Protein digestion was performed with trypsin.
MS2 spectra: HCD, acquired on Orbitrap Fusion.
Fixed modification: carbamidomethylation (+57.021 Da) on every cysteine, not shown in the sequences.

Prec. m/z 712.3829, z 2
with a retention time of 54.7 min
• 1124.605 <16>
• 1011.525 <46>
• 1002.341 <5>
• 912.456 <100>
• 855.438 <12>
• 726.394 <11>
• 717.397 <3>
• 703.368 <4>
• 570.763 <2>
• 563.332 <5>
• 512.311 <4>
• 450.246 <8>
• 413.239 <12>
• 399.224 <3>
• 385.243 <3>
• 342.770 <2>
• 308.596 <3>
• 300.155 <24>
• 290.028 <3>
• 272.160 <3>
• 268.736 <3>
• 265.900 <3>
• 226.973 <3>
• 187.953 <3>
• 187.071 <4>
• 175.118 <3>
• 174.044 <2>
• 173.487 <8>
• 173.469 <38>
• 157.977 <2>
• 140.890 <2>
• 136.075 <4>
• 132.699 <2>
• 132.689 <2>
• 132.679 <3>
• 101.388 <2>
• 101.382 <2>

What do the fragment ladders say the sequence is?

Precursor m/z = 712.3829, charge = 2+, neutral mass = 1422.751 Da.

y ladder from the C-terminus, baseline water + proton = 19.018:
y1 175.118: +156.100 = R
y3 450.246: +275.128 = perhaps F + Q, or K + M(+15.99) (order unknown)
y4 563.332: +113.086 = L/I
y5 726.394: +163.062 = Y
y6 855.438: +129.044 = E
y7 912.456: +57.018 = G
y8 1011.525: +99.069 = V
y9 1124.605: +113.080 = L/I
Difference between MH+ and the last y ion: 299.15 = perhaps L/I + W (order unknown)

Here is the b series, read from the N-terminus and starting from a proton (1.007):
b ion 187.071: +186.064 = perhaps W, or A + D, or E + G (order unknown)
b ion 300.155: +113.084 = L/I
b ion 413.239: +113.084 = L/I
b ion 512.311: +99.072 = V

From these steps alone: <186.064>LLVGEYL<275.128>R. L = Leu or Ile.

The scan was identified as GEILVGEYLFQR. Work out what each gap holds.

Gap 186.064 -> GE (186.064)
Gap 275.128 -> FQ (275.127)
The whole peptide comes to 1422.751 Da, against 1422.751 measured.

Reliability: 99%
Assigned peaks: 136.075 is immonium Y | 175.118 is y1 | 187.071 is b2 | 272.160 is a3 | 300.155 is b3 | 385.243 is a4 | 399.224 is LVGE internal | 413.239 is b4 | 450.246 is y3 | 512.311 is b5 | 563.332 is y4 | 703.368 is prec-H2O++ | 726.394 is y5 | 855.438 is y6 | 912.456 is y7 | 1011.525 is y8 | 1124.605 is y9